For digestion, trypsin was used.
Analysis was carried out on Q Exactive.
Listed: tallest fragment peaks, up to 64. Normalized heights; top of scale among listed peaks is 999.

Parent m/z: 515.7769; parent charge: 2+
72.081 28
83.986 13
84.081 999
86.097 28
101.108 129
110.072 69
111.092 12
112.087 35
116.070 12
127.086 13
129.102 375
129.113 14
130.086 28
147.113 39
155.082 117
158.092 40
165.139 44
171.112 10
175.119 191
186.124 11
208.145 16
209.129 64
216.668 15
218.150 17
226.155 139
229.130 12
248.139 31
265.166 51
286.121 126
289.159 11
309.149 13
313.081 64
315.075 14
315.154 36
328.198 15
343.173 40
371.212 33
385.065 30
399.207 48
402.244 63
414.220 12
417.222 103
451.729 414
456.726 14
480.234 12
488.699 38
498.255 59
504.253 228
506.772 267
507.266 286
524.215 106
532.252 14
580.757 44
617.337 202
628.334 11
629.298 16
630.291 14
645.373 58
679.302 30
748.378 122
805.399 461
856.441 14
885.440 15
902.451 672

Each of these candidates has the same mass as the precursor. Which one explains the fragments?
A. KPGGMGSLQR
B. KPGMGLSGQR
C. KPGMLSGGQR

Answer: C, KPGMLSGGQR. Ion types: b and y; matched: 7 for A, 9 for B and 11 for C.

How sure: high
Fragment matches: 175.119 (y(1) +R), 417.222 (y(4) +GGQ), 504.253 (y(5) +S), 617.337 (y(6) +L), 748.378 (y(7) +M), 805.399 (y(8) +G), 902.451 (y(9) +P), 451.729 (y(9)^2), 226.155 (b(2) +KP), 414.220 (b(4) +GM), 856.441 (b(9)), 158.092 (y(1)-NH3), 343.173 (y(3)-NH3), 208.145 (b(2)-H2O), 209.129 (b(2)-NH3), 265.166 (b(3)-H2O), 101.108 (a(1)), 506.772 (precursor-H2O^2), 507.266 (precursor-NH3^2), 127.086 (int. PG-CO), 155.082 (int. PG), 286.121 (int. PGM), 399.207 (int. PGML), 84.081 (immonium K-NH3), 86.097 (immonium L/I), 112.087 (immonium R-NH3), 129.113 (immonium R)